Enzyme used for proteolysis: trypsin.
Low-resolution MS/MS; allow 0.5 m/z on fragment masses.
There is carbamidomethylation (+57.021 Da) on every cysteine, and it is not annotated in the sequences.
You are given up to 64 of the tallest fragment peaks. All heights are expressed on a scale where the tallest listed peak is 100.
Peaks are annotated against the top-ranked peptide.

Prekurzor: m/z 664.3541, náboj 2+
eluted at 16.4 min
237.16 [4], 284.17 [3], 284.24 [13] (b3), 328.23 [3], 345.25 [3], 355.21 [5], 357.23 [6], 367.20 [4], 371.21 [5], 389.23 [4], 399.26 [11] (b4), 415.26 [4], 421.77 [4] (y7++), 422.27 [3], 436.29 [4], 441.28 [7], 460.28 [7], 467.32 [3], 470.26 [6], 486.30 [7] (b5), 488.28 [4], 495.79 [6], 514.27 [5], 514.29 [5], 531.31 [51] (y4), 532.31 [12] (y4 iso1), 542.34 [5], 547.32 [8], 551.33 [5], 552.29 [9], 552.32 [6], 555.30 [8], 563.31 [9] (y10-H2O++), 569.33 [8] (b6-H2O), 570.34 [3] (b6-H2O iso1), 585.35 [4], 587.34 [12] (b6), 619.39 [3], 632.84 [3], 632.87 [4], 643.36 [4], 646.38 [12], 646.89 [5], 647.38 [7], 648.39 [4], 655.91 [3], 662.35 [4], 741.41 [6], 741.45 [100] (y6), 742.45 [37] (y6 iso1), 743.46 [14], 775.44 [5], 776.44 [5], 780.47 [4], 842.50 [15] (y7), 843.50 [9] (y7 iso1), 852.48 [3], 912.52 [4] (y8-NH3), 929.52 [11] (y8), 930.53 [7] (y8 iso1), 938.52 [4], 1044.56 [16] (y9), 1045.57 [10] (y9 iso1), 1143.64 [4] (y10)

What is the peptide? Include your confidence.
{"ALVDSTPLPVCR": "99%"}

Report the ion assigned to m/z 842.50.
Ion y7 is the peak at m/z 842.50: the last 7 residues (TPLPVCR), charge 1+.

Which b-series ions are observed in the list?
b3, b4, b5 and b6.

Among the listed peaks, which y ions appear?
y4, y6, y7, y8, y9 and y10.

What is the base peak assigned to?
The signal at m/z 741.45 corresponds to y6, namely the last 6 residues (PLPVCR), charge 1+.